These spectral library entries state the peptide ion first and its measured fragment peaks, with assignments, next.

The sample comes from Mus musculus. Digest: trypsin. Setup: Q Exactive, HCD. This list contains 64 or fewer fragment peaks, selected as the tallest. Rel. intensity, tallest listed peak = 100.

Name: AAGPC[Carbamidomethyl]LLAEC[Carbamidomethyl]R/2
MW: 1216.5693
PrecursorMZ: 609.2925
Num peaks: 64
84.045 38 immonium E-H2O
84.081 34
86.097 100 immonium L/I
88.040 7
101.071 27
102.055 18 immonium E
104.071 13
110.072 28
115.087 21 a2
120.081 26
122.081 25
127.087 15
129.066 18
129.102 36
130.087 13
131.118 7
133.043 19 immonium C(cam)
136.076 17
143.082 17 b2
147.113 35
155.082 11
155.118 10
157.134 8
173.129 18
175.119 17 y1
183.113 11
186.088 10
197.129 8
200.140 39
201.123 14
215.139 15
217.082 10
228.134 10
240.098 8
245.077 7
251.139 26
258.088 12
275.172 20
315.112 17 internal GPC[Carbamidomethyl]
335.149 15 y2
355.071 12
371.177 8 internal PC[Carbamidomethyl]L
428.193 11 internal GPC[Carbamidomethyl]L
464.192 15 y3
509.745 35 y8^2
535.224 44 y4
538.255 14 y9^2
578.769 8
591.799 27
600.805 33
648.311 54 y5
687.375 8
688.370 8
761.398 29 y6
788.421 15
848.393 10
851.396 9
917.448 8
921.430 22 y7
950.468 11
977.467 10
991.542 15
1018.502 13
1105.538 9
Est. probability: 99%

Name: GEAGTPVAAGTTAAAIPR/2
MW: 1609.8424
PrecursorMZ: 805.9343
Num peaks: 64
129.102 5
159.077 5 a2
169.134 18 internal PV-CO
175.119 7 y1
185.093 3
187.071 12 b2
197.128 12 internal PV
201.087 3 internal EA
212.103 3
230.113 8 a3
233.132 6
243.097 6
258.108 13 b3
261.126 5
268.165 12 internal PVA
272.172 53 y2
280.130 5
314.134 5
315.130 3 b4
323.135 3
326.172 4
339.204 7 internal PVAA
353.144 3
370.171 6
371.156 5
374.213 5
380.156 6
385.255 8 y3
388.183 7 a5
398.167 18 b5-H2O
416.176 17 b5
456.292 5 y4
479.262 5
497.281 3
527.331 5 y5
589.338 5 y13-H2O^2
594.289 8 b7-H2O
598.345 27 y13^2
620.799 3
648.868 5 y14^2
651.330 4
651.427 4
665.327 8 b8-H2O
683.330 4 b8
699.417 11 y7
705.338 4
736.364 4 b9-H2O
796.917 6 precursor-H2O^2
797.426 9 precursor-H2O^2 13C
800.466 5 y8
857.483 35 y9
858.499 13
928.519 29 y10
970.420 3
999.556 46 y11
1098.629 4 y12
1099.632 5 y12 13C
1107.465 3
1195.680 100 y13
1236.506 5
1241.581 7
1311.690 4
1349.576 4
1425.255 4
Est. probability: 99%

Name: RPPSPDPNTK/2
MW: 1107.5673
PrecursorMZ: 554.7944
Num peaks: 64
84.045 10
84.081 39 immonium K-NH3
86.097 16
87.056 5 immonium N
88.040 4 immonium D
92.170 6
101.072 8
102.055 8
110.072 20
112.087 8 immonium R-NH3
115.086 3
129.066 7
129.103 41 y1-H2O
130.087 15 y1-NH3
133.044 4
136.076 15
147.113 38 y1
152.071 4
157.109 11
159.076 5
175.119 22
186.088 4
187.108 7
199.071 3
212.104 11 internal PN
217.082 10
218.149 5
240.136 3
244.166 13
245.139 5
248.161 19 y2
254.163 4 b2
258.145 4
260.196 5
284.172 5
310.177 8
311.179 10
313.149 7 internal PNT
345.177 4 y3-NH3
362.205 6 y3
409.221 5
438.253 4 b4
441.243 8 y4-H2O
442.228 6 y4-NH3
459.258 76 y4
494.226 4 internal PPSPD
504.021 4
511.282 4
524.835 4
536.300 16
537.315 4
546.281 10 precursor-NH3^2
547.271 4
572.235 4
578.342 4
598.336 4
632.318 4 b6-H2O
633.301 5 b6-NH3
650.328 100 b6
747.366 5
790.468 4
861.415 8 b8
904.743 4
962.488 6 b9
Est. probability: 99%